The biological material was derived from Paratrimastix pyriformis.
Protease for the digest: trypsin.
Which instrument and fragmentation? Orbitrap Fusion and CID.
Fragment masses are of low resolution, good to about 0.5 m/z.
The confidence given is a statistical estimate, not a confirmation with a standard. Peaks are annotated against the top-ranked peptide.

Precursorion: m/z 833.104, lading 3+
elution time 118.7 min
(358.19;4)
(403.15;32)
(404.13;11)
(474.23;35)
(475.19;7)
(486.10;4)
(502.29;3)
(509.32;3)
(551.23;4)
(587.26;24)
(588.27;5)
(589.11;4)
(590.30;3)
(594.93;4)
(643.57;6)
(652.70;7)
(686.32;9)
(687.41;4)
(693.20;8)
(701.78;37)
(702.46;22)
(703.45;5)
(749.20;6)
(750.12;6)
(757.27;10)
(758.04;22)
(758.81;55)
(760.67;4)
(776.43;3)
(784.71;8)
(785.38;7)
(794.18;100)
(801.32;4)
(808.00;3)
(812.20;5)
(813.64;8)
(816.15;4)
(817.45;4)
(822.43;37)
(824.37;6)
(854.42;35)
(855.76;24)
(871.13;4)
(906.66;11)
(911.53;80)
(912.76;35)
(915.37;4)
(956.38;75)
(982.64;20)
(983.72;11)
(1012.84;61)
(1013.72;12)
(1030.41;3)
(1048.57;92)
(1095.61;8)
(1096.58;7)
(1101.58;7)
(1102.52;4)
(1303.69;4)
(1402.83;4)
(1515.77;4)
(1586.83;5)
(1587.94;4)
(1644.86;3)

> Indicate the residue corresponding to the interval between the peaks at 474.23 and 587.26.
A difference of 113.03 is observed; it matches leucine or isoleucine (L/I), residue mass 113.08.

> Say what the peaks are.
794.18 [b(15)++]; 911.53 [y(9)]; 956.38 [b(19)++]; 1012.84 [b(20)++]; 758.81 [b(14)++]; 701.78 [b(13)++]; 822.43 [b(16)++]; 854.42 [y(8)]; 474.23 [y(4)]; 403.15 [y(3)]; 587.26 [y(5)]; 982.64 [y(10)]; 404.13 [y(3) M+1]; 906.66 [y(19)++ or b(18)++]; 983.72 [y(10) M+1]; 757.27 [b(6) or y(7)]; 686.32 [y(6) or b(5)]; 1095.61 [y(11)]; 784.71 [b(15)-H2O++]; 1101.58 [b(10)]; 475.19 [y(4) M+1]; 1586.83 [b(15)]; 588.27 [y(5) M+1]; 358.19 [b(1)]; 1515.77 [b(14)]; 915.37 [b(8)]; 1102.52 [b(10) M+1]; 1587.94 [b(15) M+1]; 502.29 [b(3)]; 1030.41 [b(9)]

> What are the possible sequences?
(+229.16)-QSGPSASADASDVLAGPAVLAPMR (prob. 99%)

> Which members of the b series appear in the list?
b1, b3, b8, b9, b10, b13, b14, b15, b16, b19 and b20.

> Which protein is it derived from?
CDK5 regulatory subunit-associated protein 3 (PAPYR_170, A0ABQ8UWW2), residues 439 to 462.

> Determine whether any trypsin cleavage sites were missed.
There are none.